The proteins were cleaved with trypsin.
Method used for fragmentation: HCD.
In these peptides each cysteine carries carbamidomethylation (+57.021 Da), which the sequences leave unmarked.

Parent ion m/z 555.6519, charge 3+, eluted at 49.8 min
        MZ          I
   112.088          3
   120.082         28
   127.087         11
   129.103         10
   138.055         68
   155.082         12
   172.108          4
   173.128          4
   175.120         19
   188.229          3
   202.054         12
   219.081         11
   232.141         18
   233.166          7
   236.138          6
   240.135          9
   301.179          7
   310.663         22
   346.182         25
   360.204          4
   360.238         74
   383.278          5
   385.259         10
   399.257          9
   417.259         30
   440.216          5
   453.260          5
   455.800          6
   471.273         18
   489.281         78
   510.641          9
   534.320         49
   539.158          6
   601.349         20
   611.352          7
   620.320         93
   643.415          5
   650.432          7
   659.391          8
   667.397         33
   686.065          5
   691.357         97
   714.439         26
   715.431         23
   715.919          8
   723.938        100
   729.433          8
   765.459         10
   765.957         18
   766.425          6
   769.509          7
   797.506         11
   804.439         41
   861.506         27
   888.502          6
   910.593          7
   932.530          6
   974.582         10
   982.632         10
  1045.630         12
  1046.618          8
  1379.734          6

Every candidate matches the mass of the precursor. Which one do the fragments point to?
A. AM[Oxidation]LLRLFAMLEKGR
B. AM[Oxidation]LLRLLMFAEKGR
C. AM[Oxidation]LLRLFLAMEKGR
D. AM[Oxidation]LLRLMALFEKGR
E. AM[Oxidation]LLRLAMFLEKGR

C; AM[Oxidation]LLRLFLAMEKGR.

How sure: 99%
Assignments: imm. R-NH3 (112.09), imm. F (120.08), b2-CH4SO (155.08), y3-NH3++ (172.11), y1 (175.12), b2 (219.08), y2 (232.14), y4-H2O++ (236.14), b5++ (301.18), y5++ (310.66), y6++ (346.18), y3 (360.24), int(LLR) (383.28), y4-H2O (471.27), y4 (489.28), precursor-CH4SO+++ (534.32), b5 (601.35), y5 (620.32), y11++ (667.40), y6 (691.36), b6 (714.44), y12-NH3++ (715.43), y12++ (723.94), b7-CH4SO (797.51), y7 (804.44), b7 (861.51), b8-CH4SO (910.59), b8 (974.58), b9 (1045.63)